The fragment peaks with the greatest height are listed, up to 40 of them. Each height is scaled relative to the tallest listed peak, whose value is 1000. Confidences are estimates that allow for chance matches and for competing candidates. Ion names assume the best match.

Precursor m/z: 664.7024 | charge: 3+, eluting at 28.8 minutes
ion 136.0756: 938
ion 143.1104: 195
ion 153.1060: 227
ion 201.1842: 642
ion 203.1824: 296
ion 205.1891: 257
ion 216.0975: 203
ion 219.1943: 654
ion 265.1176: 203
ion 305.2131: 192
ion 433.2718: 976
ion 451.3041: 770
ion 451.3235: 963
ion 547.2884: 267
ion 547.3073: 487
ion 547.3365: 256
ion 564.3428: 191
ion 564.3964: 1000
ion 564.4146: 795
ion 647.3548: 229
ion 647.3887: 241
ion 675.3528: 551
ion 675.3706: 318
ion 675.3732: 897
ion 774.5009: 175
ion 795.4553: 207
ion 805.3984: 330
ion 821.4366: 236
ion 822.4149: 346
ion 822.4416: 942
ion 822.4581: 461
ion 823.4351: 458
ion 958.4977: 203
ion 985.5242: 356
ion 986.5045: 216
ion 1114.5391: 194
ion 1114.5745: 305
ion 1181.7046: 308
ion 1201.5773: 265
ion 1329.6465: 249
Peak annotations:
ion	m/z
y1 +K(+304.21)	451.3235
y2 +I	564.3964
b1 +(+304.21)-Q	433.2718
b2 +N	547.3073
b3 +Q	675.3732
b4 +F	822.4416
b5 +Y	985.5242
b6 +E	1114.5391
b7 +S	1201.5773
b8 +Q	1329.6465
y4-NH3	774.5009
a3	647.3887
internal SQ	216.0975
Y immonium	136.0756
whole tag	305.2131
Suggested sequence: (+304.21)-QNQFYESQVIK(+304.21)
Conf.: confident, 99%
Mods: an iTRAQ 8-plex tag on the N-terminus and an iTRAQ 8-plex tag on K11
Monoisotopic mass: 1991.0937 Da
Mass error: -4.2 ppm
Intensity explained: 48%
Protein: Uncharacterized protein (HNRNPUL1, A0ABI7XBA3)
Taxon: Felis catus
Precursor neutral mass: 1991.085 Da

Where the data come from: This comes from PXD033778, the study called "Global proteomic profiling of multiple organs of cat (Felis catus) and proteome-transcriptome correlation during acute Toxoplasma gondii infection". The sample analysed here came from Felis catus. Sample conditions: time: 7 days post-infection. For digestion, trypsin was used. MS used: TripleTOF 5600.